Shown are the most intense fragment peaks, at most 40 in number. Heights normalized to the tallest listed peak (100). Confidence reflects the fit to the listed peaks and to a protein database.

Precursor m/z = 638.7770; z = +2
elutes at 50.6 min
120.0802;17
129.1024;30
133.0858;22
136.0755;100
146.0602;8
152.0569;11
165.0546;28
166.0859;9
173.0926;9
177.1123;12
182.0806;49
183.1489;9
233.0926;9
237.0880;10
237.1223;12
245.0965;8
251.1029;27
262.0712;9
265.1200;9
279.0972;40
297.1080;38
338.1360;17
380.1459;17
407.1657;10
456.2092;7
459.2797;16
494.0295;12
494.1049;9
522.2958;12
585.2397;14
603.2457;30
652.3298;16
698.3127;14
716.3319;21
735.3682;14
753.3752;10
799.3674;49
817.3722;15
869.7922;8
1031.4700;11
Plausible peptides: {"M(+15.99)PAGTELTYDY": "99%"}
Modifications: oxidation on M1; Chemical formula: C56H81N11O21S; Matched intensity: 60%; Bond coverage: 6 of 10; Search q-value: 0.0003; Protein match: Histone-lysine N-methyltransferase ASH1L (ASH1L, Q9NR48); Taxon: Homo sapiens; Neutral mass: 1275.539 Da; Residues whose order the peaks leave open: M1-P2, A3-E6
Peak labels: imm(Y) at 136.08; y1 at 182.08; int. TY-CO at 237.12; b2 at 245.10; int. TY at 265.12; y2-H2O at 279.10; y2 at 297.11; int. TYD at 380.15; int. PAGTE at 456.21; b6-H2O at 585.24; b6 at 603.25; b7-CH4SO at 652.33; b7-H2O at 698.31; b7 at 716.33; b8-CH4SO at 753.38; b8-H2O at 799.37; b8 at 817.37; b10-CH4SO at 1031.47

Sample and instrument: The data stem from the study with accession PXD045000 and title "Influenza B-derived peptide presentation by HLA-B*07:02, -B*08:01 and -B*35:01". The analysed material came from Homo sapiens. Experimental condition: strain: C1R.B*35:01; material: B-lymphoblastoid cells; genotype: transfected with HLA-B*35:01; treatment: uninfected; extract: HLA class I peptides immunopurified with W6/32 antibody; fraction: pool 8. The peptides were analyzed without enzymatic digestion. Spectra from Q Exactive.